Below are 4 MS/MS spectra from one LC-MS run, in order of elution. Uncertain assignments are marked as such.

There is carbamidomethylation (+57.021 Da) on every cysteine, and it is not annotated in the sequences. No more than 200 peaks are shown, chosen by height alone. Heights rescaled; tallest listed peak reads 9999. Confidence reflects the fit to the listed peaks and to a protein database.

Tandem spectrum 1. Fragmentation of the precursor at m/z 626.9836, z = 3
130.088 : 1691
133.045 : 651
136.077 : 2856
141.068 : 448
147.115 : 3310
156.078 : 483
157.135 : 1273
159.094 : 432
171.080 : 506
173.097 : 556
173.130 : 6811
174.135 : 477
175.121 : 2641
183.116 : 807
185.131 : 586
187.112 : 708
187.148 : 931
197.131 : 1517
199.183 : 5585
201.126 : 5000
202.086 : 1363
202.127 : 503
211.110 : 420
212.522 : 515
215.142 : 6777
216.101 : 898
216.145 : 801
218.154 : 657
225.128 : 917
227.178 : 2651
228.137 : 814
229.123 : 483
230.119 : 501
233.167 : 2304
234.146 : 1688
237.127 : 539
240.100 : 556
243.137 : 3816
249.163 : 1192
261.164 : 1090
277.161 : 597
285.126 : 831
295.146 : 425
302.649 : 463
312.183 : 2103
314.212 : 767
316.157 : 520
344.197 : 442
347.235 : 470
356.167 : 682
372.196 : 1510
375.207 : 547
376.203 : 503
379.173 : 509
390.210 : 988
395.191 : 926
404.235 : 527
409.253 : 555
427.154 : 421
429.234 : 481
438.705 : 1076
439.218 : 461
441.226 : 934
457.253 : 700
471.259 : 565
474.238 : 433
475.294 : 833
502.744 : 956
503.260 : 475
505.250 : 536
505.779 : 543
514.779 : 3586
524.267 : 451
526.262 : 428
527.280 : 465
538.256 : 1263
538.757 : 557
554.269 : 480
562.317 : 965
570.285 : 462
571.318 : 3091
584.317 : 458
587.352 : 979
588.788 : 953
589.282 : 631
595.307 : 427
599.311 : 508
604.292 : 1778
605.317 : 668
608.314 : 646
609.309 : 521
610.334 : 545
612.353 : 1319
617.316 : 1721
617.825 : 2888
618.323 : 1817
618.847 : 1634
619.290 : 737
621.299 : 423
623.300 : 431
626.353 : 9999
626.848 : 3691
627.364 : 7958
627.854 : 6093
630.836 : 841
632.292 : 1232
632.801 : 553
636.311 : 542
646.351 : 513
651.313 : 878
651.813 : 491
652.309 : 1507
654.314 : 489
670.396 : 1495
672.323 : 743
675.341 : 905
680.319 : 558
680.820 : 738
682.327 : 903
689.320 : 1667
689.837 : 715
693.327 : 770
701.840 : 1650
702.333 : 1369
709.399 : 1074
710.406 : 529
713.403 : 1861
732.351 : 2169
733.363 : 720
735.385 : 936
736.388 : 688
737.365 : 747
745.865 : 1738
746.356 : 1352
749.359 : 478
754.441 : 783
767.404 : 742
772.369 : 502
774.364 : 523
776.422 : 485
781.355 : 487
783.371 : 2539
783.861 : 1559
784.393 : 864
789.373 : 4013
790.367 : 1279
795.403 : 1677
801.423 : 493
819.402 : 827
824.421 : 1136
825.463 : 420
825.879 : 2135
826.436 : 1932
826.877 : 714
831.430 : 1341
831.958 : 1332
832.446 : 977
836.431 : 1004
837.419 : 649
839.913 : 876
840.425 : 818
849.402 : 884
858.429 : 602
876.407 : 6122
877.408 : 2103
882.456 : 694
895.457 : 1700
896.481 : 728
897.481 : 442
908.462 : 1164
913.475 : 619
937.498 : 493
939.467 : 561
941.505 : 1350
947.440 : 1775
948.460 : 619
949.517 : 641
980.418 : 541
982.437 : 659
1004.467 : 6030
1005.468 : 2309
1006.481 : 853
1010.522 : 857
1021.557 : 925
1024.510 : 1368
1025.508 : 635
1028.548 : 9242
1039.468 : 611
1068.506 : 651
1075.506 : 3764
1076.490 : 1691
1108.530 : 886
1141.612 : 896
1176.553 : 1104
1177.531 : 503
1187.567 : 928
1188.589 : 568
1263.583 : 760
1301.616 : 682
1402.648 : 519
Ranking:
- SLIYTNYEAGKDDYVK (confident, 99%)
Protein: Glutathione S-transferase P (GSTP1, P09211); Observed mass: 1877.929 Da; Order taken from the database: S1-L2, K11-D13, Y14-V15
Peak assignments: 173.13 = a2, 201.13 = b2, 147.12 = y1, 136.08 = Imm-Y, 783.37 = y13++, 895.46 = y8, 130.09 = y1-NH3, 701.84 = y12++, 1024.51 = y9, 824.42 = y7, 1187.57 = y10, 675.34 = b6-NH3, 651.31 = y11++, 839.91 = y14++, 183.12 = b2-H2O, 693.33 = y12-NH3++, 314.21 = b3, 767.40 = y6, 1301.62 = y11, 837.42 = b7-H2O, 1025.51 = y9 M+1, 409.25 = y3, 774.36 = y13-H2O++, 202.13 = b2 M+1, 651.81 = y11++ M+1, 174.14 = a2 M+1

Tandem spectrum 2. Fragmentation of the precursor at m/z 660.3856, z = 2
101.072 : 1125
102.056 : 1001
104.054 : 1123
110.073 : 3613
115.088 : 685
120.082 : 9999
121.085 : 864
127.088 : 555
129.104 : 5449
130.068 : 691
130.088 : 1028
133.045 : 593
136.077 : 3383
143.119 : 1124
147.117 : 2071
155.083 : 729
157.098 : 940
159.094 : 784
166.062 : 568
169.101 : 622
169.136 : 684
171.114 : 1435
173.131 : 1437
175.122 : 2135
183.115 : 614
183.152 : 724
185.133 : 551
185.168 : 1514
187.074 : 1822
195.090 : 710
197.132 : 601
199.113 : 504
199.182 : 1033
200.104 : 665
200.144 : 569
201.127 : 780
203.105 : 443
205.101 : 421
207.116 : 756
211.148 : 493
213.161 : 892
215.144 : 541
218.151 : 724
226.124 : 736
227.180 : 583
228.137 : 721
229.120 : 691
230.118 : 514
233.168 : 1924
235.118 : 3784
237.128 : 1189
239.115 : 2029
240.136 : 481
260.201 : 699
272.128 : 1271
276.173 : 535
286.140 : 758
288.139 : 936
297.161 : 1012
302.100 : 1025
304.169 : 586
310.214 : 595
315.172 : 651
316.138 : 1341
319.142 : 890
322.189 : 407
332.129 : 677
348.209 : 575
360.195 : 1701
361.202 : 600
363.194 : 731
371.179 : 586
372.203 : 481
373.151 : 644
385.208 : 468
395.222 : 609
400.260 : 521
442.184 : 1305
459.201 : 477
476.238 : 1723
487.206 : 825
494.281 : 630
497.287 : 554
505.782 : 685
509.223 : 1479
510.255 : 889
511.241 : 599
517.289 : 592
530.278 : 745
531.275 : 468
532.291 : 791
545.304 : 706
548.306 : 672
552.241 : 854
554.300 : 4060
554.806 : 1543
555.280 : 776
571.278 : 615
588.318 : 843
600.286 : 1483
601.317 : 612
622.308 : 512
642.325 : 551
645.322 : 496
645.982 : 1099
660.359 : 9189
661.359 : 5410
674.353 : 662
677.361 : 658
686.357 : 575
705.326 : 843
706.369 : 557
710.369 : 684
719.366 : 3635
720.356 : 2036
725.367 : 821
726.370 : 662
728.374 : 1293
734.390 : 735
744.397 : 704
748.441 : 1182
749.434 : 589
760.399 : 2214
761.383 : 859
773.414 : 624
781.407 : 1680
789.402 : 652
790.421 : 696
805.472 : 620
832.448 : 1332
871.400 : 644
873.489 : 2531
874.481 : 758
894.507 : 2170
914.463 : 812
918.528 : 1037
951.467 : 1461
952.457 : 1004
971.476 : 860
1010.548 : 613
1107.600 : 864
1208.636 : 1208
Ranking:
- VLPHILDTGAAGR (leaning, 80%)
Observed mass: 1318.757 Da
Peak assignments: 554.30 = y11++, 110.07 = Imm-H, 873.49 = y9, 760.40 = y8, 175.12 = y1, 554.81 = y11++ M+1, 185.17 = a2, 213.16 = b2, 1107.60 = y11, 532.29 = y6, 545.30 = y11-H2O++, 505.78 = y10++, 1010.55 = y10, 310.21 = b3

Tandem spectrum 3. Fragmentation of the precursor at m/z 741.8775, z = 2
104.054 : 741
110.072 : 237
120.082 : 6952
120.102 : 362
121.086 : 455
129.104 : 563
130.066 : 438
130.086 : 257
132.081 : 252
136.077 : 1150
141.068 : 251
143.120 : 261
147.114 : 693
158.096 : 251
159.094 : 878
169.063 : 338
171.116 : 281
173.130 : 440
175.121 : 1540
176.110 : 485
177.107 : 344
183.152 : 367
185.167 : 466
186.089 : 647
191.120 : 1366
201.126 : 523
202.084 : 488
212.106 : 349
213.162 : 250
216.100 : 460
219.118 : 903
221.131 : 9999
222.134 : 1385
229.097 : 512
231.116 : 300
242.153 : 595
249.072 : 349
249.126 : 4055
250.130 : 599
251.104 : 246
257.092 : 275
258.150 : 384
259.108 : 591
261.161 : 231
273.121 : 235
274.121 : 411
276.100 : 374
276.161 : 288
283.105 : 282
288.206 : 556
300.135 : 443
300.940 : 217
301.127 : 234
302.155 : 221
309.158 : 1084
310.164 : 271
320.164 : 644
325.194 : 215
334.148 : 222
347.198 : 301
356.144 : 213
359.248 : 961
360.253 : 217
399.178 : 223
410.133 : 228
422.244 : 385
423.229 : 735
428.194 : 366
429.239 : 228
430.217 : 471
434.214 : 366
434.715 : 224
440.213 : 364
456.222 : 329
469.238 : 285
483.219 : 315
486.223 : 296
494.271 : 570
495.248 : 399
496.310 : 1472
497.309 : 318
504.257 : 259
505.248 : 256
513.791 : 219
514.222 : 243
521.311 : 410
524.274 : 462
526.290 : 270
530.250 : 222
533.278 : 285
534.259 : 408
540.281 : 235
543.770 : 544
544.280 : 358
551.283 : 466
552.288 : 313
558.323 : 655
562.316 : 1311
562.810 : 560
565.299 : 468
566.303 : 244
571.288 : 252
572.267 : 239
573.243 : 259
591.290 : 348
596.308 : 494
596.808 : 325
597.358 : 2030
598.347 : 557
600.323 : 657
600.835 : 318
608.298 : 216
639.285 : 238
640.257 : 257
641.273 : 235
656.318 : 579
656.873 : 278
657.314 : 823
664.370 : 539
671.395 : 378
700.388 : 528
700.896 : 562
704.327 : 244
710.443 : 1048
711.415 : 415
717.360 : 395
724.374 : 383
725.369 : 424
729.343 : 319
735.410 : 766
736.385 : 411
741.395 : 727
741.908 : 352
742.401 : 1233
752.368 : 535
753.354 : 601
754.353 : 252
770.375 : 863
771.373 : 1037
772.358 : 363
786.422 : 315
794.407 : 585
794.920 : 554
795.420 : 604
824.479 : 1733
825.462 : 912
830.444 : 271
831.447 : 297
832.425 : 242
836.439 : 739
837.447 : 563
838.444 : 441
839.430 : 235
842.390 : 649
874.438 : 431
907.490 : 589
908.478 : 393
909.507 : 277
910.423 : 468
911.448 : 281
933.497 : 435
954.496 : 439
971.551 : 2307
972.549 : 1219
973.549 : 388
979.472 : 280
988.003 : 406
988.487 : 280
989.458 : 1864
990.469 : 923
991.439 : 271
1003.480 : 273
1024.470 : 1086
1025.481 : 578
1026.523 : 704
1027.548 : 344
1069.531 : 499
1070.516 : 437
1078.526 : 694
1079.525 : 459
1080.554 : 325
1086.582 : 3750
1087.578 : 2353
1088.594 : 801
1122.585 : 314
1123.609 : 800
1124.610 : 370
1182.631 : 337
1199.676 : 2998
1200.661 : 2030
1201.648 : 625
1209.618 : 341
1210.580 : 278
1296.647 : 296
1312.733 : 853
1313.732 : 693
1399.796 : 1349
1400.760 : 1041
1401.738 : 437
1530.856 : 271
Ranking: unassigned
Observed mass: 1481.740 Da

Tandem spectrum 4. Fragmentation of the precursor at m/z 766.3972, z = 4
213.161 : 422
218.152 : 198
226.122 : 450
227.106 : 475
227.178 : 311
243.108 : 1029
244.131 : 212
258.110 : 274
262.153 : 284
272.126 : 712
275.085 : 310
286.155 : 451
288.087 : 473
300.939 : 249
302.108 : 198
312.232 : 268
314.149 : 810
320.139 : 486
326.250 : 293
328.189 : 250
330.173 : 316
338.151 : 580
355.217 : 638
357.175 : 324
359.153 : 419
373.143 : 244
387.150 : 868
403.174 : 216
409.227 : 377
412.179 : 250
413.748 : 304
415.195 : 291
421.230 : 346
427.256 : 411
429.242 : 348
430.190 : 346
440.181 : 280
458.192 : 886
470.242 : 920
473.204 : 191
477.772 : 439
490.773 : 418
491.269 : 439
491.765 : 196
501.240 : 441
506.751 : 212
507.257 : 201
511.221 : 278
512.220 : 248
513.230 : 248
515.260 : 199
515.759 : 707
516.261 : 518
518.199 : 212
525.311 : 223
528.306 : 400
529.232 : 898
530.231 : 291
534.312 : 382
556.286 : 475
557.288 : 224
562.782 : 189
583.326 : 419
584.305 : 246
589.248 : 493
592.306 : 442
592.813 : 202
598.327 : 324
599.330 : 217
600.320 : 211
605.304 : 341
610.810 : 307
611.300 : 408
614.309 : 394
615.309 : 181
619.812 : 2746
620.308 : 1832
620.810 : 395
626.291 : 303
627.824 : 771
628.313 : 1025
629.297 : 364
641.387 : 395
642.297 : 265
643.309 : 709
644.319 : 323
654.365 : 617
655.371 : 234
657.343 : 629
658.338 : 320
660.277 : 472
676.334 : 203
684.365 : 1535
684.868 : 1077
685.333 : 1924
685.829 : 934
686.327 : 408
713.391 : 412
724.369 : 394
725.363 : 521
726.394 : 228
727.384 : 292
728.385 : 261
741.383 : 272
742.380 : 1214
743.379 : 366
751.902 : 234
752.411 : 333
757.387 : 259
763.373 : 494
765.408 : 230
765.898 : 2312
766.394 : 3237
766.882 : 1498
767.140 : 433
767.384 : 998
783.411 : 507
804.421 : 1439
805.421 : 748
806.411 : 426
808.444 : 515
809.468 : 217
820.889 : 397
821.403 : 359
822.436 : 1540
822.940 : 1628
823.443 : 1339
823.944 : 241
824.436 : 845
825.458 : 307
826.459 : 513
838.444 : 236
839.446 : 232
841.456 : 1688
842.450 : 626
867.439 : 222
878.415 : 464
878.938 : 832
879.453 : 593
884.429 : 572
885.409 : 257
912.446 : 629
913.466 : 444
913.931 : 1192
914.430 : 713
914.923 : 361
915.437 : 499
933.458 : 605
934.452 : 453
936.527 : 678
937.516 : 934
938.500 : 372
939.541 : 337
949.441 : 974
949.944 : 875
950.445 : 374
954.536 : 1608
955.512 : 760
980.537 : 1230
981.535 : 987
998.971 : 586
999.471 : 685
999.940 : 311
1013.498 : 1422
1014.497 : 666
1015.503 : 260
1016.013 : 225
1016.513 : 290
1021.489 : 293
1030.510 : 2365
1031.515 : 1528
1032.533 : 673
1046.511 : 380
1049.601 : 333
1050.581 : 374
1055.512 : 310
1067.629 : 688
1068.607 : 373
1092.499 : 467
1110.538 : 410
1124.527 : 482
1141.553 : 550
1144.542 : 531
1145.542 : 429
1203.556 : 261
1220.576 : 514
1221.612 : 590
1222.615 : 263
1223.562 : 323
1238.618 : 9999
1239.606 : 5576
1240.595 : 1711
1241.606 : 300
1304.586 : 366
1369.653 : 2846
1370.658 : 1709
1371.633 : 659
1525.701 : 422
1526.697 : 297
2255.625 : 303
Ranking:
- HAEPAVLEAGAHALYLLCNPEFTFFSR isolated at M+2 (confident, 99%)
Protein: Cohesin subunit SA-3 (STAG3, Q9UJ98); Observed mass: 3061.560 Da (M+2 peak); Order taken from the database: H1-E3, P4-V6, L7-H12, Y15-L16, S26-R27
Peak assignments: 1030.51 = y8, 822.94 = b16++ M+1, 822.44 = b16++, 684.37 = b14++, 1031.52 = y8 M+1, 804.42 = y6, 1013.50 = y8-NH3, 823.44 = b16++ M+2, 684.87 = b14++ M+1, 627.82 = b13++, 805.42 = y6 M+1, 515.76 = y8++, 1014.50 = y8-NH3 M+1, 657.34 = y5, 933.46 = y7, 338.15 = b3, 1144.54 = y9, 516.26 = y8++ M+1, 320.14 = b3-H2O, 556.29 = y4, 592.31 = b12++, 1145.54 = y9 M+1, 409.23 = y3, 1304.59 = y10, 605.30 = b6, 1016.51 = y8-NH3 M+3, 262.15 = y2, 1015.50 = y8-NH3 M+2, 823.94 = b16++ M+3, 557.29 = y4 M+1, 506.75 = y8-H2O++, 507.26 = y8-H2O++ M+1

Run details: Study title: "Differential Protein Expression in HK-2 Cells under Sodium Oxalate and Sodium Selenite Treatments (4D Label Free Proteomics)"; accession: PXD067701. The specimen is from Homo sapiens. Conditions of this sample: strain: HK-2; material: cells. Digestion was done with trypsin. MS2 spectra: HCD, acquired on Q Exactive.